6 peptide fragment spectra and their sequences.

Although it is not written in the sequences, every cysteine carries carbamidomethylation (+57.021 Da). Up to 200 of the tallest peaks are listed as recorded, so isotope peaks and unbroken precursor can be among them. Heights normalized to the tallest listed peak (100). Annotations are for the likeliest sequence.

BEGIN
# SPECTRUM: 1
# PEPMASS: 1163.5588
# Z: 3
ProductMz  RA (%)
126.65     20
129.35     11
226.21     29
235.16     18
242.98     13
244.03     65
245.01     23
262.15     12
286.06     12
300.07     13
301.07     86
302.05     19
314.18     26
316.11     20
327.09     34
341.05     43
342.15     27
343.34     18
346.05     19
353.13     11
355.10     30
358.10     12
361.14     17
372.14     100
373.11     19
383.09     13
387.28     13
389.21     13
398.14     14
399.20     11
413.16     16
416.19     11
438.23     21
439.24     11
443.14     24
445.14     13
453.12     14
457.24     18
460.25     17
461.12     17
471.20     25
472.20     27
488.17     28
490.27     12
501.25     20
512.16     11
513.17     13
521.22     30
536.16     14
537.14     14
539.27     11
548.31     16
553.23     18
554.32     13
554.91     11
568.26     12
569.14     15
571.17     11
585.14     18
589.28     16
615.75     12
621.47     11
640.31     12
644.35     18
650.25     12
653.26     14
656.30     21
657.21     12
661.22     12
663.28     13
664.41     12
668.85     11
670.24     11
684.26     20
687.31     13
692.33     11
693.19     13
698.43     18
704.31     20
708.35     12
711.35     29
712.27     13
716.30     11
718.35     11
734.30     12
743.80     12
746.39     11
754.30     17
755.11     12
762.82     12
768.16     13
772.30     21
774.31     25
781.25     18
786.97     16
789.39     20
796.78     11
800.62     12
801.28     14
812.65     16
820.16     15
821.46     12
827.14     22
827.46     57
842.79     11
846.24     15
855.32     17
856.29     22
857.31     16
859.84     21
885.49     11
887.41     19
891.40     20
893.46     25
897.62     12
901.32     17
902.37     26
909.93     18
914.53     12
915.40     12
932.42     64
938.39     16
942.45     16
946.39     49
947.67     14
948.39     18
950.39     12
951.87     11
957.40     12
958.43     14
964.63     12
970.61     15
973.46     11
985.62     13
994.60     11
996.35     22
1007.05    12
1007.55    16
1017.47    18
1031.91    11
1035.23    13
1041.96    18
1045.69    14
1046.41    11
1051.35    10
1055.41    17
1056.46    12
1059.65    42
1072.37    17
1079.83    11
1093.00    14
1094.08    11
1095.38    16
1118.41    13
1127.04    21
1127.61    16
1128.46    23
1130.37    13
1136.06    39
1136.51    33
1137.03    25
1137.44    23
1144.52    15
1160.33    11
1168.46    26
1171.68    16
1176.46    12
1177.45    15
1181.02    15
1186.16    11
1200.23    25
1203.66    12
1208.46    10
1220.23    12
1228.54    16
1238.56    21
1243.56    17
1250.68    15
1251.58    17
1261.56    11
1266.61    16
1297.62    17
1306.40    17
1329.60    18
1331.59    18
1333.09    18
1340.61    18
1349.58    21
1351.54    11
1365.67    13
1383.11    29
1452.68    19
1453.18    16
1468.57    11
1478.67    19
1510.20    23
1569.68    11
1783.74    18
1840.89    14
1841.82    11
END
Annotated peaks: 521.22: y4 | 856.29: y7 +GYD | 957.40: y8 +T | 1351.54: y12 | 891.40: y16(2+) | 244.03: b2 +NE | 301.07: b3 +G | 372.14: b4 +A | 471.20: b5 +V | 568.26: b6 +P | 958.43: b9 +QDF | 1055.41: b10 +P | 1251.58: b12 +VP | 946.39: b18(2+) | 389.21: y3-H2O | 355.10: b4-NH3 | 1136.51: b11-H2O | 1266.61: b24(2+) or y23(2+) | 373.11: b4 isotope | 1056.46: b10 isotope
ID: NEGAVPQDFPVPFAHTPSFVGSHITGYDNM[+15.9949]LK - 90%
Theoretical neutral mass: 3487.6507 Da | Error: +1.1 ppm | Explained intensity: 17% | From protein: Nitrogenase molybdenum-iron protein beta chain (nifK, O84930) | Residues: 170-201 | Taxon: Trichodesmium erythraeum

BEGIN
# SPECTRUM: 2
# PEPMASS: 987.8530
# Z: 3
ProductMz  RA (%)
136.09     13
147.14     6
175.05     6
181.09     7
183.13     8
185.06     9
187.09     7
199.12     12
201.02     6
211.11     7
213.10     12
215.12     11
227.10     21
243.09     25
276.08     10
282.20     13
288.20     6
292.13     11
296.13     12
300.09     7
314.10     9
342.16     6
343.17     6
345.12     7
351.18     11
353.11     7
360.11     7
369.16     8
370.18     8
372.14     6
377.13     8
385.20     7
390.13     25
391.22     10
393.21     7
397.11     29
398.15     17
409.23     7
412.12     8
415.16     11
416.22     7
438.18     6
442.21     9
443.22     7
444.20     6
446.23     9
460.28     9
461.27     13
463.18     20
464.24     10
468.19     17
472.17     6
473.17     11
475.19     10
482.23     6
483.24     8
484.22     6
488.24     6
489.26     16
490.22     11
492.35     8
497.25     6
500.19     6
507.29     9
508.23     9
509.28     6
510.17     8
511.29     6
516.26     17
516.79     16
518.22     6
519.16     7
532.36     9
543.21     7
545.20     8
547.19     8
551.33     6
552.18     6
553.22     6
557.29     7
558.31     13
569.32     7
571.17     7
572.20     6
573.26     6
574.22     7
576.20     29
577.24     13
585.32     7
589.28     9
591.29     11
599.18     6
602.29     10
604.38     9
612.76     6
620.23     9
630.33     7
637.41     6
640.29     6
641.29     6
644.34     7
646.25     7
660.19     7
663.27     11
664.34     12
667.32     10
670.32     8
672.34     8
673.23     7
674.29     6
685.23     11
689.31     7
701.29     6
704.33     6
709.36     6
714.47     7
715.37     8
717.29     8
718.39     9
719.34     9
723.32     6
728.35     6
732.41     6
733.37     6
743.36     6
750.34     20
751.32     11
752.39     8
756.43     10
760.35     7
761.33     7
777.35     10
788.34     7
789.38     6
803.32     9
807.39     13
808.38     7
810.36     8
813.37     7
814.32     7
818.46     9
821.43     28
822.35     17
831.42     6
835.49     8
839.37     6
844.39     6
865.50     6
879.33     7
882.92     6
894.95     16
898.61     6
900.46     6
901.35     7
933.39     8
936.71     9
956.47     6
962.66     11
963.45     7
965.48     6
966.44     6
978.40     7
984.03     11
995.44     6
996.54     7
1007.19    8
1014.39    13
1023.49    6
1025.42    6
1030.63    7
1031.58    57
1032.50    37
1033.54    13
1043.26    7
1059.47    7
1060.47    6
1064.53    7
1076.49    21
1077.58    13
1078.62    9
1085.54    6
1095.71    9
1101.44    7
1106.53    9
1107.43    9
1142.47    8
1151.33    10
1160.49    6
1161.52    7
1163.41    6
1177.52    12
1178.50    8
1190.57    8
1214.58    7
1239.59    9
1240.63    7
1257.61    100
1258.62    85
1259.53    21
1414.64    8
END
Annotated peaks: 147.14: y1 +K | 463.18: y5 | 576.20: y6 +I | 663.27: y7 +S | 750.34: y8 +S | 821.43: y9 +A | 1031.58: y11 +PL | 516.26: y11(2+) | 1257.61: y13 +PE | 243.09: b2 +LE | 390.13: b3 +F | 489.26: b4 +V | 602.29: b5 +I | 760.35: b7 +TG | 831.42: b8 +A | 978.40: b9 +F | 1177.52: b11 +QA | 558.31: y6-H2O | 1239.59: y13-H2O | 372.14: b3-H2O | 813.37: b8-H2O | 215.12: a2 | 461.27: a4 | 1106.53: b10 or b21(2+) | 577.24: y6 isotope | 751.32: y8 isotope | 822.35: y9 isotope | 1032.50: y11 isotope | 1178.50: b11 isotope | 1258.62: y13 isotope
ID: LEFVITGAFQAPSETIPEPLASSITASGK - 99%
Theoretical neutral mass: 2960.5383 Da | Error: -0.4 ppm | Explained intensity: 31% | From protein: DUF2488 family protein (Tery_4176, Q10X42) | Residues: 85-113 | Taxon: Trichodesmium erythraeum

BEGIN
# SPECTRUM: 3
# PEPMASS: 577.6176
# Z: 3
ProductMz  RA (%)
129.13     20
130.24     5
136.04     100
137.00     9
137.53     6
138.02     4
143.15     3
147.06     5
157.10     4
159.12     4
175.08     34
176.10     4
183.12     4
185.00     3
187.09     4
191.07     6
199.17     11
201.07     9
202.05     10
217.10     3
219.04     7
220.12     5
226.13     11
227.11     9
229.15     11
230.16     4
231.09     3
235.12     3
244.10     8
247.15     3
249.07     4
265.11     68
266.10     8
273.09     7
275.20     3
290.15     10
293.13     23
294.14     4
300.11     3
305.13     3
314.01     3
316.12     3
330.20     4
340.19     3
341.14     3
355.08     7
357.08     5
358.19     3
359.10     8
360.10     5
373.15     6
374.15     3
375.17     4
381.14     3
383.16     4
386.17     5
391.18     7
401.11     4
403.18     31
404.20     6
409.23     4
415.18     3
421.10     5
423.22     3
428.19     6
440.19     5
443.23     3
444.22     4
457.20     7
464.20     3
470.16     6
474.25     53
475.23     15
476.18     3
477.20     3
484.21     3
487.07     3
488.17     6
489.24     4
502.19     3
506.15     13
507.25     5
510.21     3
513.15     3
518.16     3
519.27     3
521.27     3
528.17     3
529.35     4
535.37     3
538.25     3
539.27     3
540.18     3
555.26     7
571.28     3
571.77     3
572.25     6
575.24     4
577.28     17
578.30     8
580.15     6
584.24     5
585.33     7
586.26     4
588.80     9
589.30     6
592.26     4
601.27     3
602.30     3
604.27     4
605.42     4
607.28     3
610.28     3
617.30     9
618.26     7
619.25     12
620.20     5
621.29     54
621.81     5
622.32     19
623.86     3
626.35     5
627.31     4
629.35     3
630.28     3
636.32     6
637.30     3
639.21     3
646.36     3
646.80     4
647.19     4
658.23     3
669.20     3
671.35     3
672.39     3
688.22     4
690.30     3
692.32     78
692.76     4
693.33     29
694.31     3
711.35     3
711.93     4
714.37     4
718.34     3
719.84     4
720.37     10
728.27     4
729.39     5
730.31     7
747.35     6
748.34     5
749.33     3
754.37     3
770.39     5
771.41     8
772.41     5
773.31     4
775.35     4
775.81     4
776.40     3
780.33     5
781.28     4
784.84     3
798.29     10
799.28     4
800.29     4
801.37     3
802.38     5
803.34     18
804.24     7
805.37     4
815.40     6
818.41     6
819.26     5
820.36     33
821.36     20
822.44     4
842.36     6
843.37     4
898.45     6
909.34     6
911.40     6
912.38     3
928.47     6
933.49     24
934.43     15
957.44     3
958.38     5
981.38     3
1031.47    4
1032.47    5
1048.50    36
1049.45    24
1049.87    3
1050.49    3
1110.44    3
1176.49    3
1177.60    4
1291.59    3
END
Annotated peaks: 175.08: y1 +R | 290.15: y2 +D | 403.18: y3 +L | 202.05: y3(2+) | 474.25: y4 +A | 621.29: y5 +F | 692.32: y6 +A | 820.36: y7 +Q | 933.49: y8 +L | 1048.50: y9 +D | 588.80: y10(2+) +K | 1291.59: y11 +D | 293.13: b2 +YE | 440.19: b3 +F | 555.26: b4 +D | 798.29: b6 +KD | 911.40: b7 +L | 1110.44: b9 +QA | 803.34: y7-NH3 | 265.11: a2 | 136.04: imm Y | 404.20: y3 isotope | 475.23: y4 isotope | 799.28: b6 isotope | 804.24: y7-NH3 isotope | 821.36: y7 isotope | 912.38: b7 isotope | 934.43: y8 isotope | 1049.45: y9 isotope
ID: YEFDKDLQAFALDR - 99%
Theoretical neutral mass: 1729.8312 Da | Error: -0.1 ppm | Explained intensity: 46% | From protein: Inorganic pyrophosphatase (ppa, Q115M1) | Residues: 29-42 | Taxon: Trichodesmium erythraeum

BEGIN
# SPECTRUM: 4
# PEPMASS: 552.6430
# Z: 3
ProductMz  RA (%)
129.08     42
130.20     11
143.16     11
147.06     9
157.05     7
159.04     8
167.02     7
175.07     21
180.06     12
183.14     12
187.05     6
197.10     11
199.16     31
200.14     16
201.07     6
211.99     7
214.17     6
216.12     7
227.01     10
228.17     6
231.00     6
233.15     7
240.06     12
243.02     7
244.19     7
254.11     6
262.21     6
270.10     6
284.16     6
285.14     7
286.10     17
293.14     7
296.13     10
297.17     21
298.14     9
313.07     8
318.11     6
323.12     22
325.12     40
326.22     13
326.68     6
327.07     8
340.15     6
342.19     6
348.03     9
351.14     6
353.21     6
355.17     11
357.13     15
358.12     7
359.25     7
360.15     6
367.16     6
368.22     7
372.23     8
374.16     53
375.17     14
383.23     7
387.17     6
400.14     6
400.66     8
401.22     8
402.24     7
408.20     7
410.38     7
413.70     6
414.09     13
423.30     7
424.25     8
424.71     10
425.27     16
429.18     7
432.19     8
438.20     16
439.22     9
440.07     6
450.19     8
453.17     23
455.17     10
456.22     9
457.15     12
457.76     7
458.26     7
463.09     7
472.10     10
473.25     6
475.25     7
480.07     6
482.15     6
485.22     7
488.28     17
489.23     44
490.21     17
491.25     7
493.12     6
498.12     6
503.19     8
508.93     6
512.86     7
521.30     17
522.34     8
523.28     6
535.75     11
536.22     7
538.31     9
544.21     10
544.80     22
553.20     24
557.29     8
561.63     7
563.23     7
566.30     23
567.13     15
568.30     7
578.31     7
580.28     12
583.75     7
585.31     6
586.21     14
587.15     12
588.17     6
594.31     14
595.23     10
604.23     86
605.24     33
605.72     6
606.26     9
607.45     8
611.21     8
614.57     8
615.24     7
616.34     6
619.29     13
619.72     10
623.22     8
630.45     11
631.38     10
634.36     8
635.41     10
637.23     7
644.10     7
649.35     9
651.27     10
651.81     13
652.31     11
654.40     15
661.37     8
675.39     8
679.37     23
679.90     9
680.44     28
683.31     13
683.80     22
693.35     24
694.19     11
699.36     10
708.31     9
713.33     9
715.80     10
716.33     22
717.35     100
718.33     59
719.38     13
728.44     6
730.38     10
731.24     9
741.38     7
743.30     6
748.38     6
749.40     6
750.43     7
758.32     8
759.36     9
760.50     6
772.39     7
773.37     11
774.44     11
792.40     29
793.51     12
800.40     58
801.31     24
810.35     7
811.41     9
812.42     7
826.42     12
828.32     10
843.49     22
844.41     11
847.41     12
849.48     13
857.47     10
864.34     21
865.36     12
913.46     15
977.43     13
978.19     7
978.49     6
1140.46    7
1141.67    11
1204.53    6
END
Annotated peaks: 175.07: y1 +R | 374.16: y3 +AQ | 489.23: y4 +D | 604.23: y5 +D | 717.35: y6 +L | 864.34: y7 +M[+15.9949] | 977.43: y8 +L | 1204.53: y11 +GGI | 651.27: y12(2+) +P | 355.17: b3 +LLK | 566.30: b6 +PGG | 679.37: b7 +I | 792.40: b8 +L | 741.38: b14(2+) | 285.14: y2-H2O | 286.10: y2-NH3 | 357.13: y3-NH3 | 586.21: y5-H2O | 199.16: a2 | 375.17: y3 isotope | 490.21: y4 isotope | 605.24: y5 isotope | 718.33: y6 isotope | 793.51: b8 isotope | 865.36: y7 isotope
ID: LLKPGGILM[+15.9949]LDDAQR - 99%
Theoretical neutral mass: 1654.9076 Da | Error: -0.3 ppm | Explained intensity: 28% | From protein: Uncharacterized protein (Tery_1485, Q115Q1) | Residues: 253-267 | Taxon: Trichodesmium erythraeum

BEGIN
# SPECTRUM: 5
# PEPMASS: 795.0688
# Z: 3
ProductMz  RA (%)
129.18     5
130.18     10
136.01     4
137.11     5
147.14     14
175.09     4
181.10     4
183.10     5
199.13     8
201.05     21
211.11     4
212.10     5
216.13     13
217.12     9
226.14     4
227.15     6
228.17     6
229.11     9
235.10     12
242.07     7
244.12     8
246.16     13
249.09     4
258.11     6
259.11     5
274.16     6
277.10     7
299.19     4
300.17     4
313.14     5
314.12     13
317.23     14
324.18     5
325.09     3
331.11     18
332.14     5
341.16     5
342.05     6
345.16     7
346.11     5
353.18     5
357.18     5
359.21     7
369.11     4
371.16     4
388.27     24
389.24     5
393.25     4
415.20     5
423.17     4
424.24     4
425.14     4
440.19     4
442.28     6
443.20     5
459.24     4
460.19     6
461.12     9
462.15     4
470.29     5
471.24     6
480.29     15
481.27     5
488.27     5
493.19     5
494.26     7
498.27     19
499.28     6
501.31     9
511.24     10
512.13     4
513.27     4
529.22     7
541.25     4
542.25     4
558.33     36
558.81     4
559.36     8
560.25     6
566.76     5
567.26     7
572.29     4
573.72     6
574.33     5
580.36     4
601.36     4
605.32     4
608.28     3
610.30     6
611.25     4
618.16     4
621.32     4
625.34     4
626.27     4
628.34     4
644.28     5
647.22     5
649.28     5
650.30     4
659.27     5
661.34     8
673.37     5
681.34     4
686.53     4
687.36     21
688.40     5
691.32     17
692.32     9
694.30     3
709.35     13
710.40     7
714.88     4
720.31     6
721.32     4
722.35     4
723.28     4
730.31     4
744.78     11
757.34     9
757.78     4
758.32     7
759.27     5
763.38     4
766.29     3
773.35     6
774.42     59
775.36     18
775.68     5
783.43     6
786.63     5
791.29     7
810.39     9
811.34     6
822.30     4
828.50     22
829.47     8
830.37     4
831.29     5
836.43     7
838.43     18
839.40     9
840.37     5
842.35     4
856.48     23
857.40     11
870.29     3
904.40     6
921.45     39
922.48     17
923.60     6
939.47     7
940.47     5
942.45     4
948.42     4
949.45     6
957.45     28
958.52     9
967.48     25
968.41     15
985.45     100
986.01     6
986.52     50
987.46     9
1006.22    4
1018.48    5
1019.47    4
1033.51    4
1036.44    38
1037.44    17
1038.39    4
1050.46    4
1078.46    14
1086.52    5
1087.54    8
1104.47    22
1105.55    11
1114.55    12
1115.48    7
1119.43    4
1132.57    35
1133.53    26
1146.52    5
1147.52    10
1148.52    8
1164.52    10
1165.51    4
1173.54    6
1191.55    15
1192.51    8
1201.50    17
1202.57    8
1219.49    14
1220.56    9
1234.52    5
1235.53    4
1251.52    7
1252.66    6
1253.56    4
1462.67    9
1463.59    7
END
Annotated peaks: 147.14: y1 +K | 246.16: y2 +V | 317.23: y3 +A | 388.27: y4 +A | 501.31: y5 +L | 558.33: y6 +G | 687.36: y7 +E | 774.42: y8 +S | 921.45: y9 +F | 1036.44: y10 +D | 1164.52: y11 +Q | 1251.52: y12 +S | 1078.46: y19(2+) | 229.11: b2 +EV | 498.27: b4 +IR | 709.35: b6 +PN | 856.48: b7 +F | 985.45: b8 +E | 1132.57: b9 +F | 1219.49: b10 +S | 1462.67: b12 +QD | 757.34: y8-NH3 | 1147.52: y11-NH3 | 211.11: b2-H2O | 324.18: b3-H2O | 480.29: b4-H2O | 967.48: b8-H2O | 1114.55: b9-H2O | 201.05: a2 | 314.12: a3 | 957.45: a8 | 389.24: y4 isotope | 499.28: b4 isotope | 688.40: y7 isotope | 710.40: b6 isotope | 775.36: y8 isotope | 857.40: b7 isotope | 922.48: y9 isotope | 1037.44: y10 isotope | 1133.53: b9 isotope | 1148.52: y11-NH3 isotope | 1165.51: y11 isotope | 1220.56: b10 isotope | 1252.66: y12 isotope | 1463.59: b12 isotope
ID: EVIRPNFEFSQDFSEGLAAVK - 99%
Theoretical neutral mass: 2382.1856 Da | Error: -0.4 ppm | Explained intensity: 45% | From protein: KWG Leptospira (Tery_2057, Q113M6) | Residues: 248-268 | Taxon: Trichodesmium erythraeum

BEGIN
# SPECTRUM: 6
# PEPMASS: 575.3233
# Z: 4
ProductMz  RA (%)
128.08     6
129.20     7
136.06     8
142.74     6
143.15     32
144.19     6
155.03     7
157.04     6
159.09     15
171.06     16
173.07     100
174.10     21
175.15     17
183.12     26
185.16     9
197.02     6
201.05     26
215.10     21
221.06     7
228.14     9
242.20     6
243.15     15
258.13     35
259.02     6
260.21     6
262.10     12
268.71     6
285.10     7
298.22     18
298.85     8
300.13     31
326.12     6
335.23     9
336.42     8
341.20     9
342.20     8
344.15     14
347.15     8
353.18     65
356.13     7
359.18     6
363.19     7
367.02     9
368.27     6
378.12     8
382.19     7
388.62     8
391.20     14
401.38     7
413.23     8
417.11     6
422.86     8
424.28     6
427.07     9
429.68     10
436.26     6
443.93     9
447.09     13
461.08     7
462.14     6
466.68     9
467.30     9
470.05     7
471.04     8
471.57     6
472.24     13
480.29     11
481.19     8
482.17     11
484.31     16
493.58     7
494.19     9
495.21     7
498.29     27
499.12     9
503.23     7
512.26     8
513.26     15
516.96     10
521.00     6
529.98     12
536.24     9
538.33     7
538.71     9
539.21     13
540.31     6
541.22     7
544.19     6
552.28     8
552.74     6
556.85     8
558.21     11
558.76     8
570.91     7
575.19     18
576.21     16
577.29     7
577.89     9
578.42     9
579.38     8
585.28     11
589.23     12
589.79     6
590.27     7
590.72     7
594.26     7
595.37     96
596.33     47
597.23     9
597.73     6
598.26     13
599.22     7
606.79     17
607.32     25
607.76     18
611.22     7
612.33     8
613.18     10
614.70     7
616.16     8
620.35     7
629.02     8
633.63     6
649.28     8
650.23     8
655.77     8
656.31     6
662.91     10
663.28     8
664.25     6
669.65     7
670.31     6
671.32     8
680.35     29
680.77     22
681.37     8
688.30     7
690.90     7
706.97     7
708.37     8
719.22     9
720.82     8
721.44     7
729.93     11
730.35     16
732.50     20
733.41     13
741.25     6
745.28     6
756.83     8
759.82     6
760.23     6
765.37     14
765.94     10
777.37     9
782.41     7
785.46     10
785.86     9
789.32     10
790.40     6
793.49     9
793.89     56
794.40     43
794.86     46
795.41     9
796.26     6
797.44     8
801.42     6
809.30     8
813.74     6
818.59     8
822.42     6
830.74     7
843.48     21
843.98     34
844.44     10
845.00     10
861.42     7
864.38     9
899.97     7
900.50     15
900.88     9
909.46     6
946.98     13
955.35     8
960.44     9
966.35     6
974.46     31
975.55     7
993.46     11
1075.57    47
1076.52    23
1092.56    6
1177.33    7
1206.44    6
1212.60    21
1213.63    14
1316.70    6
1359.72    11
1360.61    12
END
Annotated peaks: 498.29: y4 | 595.37: y5 +P | 732.50: y6 +H | 974.46: y8 +NQ | 1075.57: y9 +T | 1212.60: y10 +H | 606.79: y10(2+) | 1359.72: y11 +F | 680.35: y11(2+) | 729.93: y12(2+) +V | 765.37: y13(2+) +A | 793.89: y14(2+) +G | 899.97: y16(2+) +LV | 201.05: b2 +SL | 258.13: b3 +G | 612.33: b12(2+) | 662.91: b13(2+) +T | 900.88: b17(2+) | 157.04: y1-H2O | 480.29: y4-H2O | 183.12: b2-H2O | 353.18: b4-H2O | 822.42: b9-H2O | 173.07: a2 | 472.24: a5 | 585.28: a6 | 499.12: y4 isotope | 596.33: y5 isotope | 975.55: y8 isotope | 1076.52: y9 isotope | 1213.63: y10 isotope
ID: SLGLELVGAVFHTNQHPPILR - 99%
Theoretical neutral mass: 2297.2644 Da | Error: -0.1 ppm | Explained intensity: 33% | From protein: Ribosome maturation factor RimP (rimP, Q10XM0) | Residues: 19-39 | Taxon: Trichodesmium erythraeum

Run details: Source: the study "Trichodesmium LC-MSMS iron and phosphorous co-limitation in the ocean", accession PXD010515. Organism(s): Trichodesmium erythraeum IMS101. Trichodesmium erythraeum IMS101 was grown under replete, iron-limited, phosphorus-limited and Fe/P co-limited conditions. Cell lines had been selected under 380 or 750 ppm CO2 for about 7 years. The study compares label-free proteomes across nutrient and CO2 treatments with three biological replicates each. Experimental condition: strain: IMS101. Digested with trypsin. The peptides were measured on Orbitrap Fusion. Fragment tolerance: 0.5 m/z.